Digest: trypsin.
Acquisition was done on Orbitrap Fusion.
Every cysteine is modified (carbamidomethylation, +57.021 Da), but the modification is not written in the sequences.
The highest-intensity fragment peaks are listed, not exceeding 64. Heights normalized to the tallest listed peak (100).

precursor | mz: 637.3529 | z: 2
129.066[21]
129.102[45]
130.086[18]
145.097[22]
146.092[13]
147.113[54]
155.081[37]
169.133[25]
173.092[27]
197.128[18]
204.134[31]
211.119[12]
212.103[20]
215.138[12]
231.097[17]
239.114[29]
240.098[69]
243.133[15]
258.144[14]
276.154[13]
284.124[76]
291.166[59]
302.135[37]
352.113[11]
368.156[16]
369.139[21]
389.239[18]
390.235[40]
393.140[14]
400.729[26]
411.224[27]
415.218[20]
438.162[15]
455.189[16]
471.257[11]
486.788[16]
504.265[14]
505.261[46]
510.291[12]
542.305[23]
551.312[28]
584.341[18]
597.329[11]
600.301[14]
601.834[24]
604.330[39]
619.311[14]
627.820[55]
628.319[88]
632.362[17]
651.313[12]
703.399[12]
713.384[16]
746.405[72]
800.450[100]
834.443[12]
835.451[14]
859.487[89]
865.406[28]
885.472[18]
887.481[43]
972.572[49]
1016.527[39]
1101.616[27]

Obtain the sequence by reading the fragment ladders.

A neutral mass of 1272.691 Da follows from the precursor at m/z 637.3529 with charge 2+.

y-ion ladder, read starting at the C-terminus, from H2O plus a proton (19.018):
y1 147.113: +128.095 = K
y2 276.154: +129.041 = E
y3 389.239: +113.085 = L/I
y4 504.265: +115.026 = D
y5 632.362: +128.097 = K
y6 746.405: +114.043 = N
y7 859.487: +113.082 = L/I
y8 972.572: +113.085 = L/I
y9 1101.616: +129.044 = E
Gap between the last y ion and the whole peptide (MH+): 172.08 = perhaps A + T (order unknown)

b series (read from the N-terminus; start 1.007, a proton):
b2 173.092: +172.085 = perhaps A + T (order unknown)
b3 302.135: +129.043 = E
b4 415.218: +113.083 = L/I
b? 885.472: +470.254 = a gap of unknown composition
Subtracting water and the last b ion from MH+: 370.22 = a gap of unknown composition

Partial sequence: (172.085 Da)ELLNKDLEK. Each L may be isoleucine.

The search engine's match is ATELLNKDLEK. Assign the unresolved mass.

172.085 = AT (calculated 172.085)
Calculated mass 1272.693 Da; observed 1272.691 Da.

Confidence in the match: 0.99
Identified fragments:
ion	m/z
y7	859.487
b3-H2O	284.124
y6	746.405
y1	147.113
y8	972.572
y1-H2O	129.102
b3	302.135
b2-H2O	155.081
y9++	551.312
y9	1101.616
b2	173.092
y10++	601.834
y9-H2O++	542.305
a2	145.097
b4	415.218
y3	389.239
y1-NH3	130.086
b8	885.472
y5	632.362
y8++	486.788
y4	504.265
y2-H2O	258.144
y2	276.154
b5-H2O	510.291
internal LNKD	471.257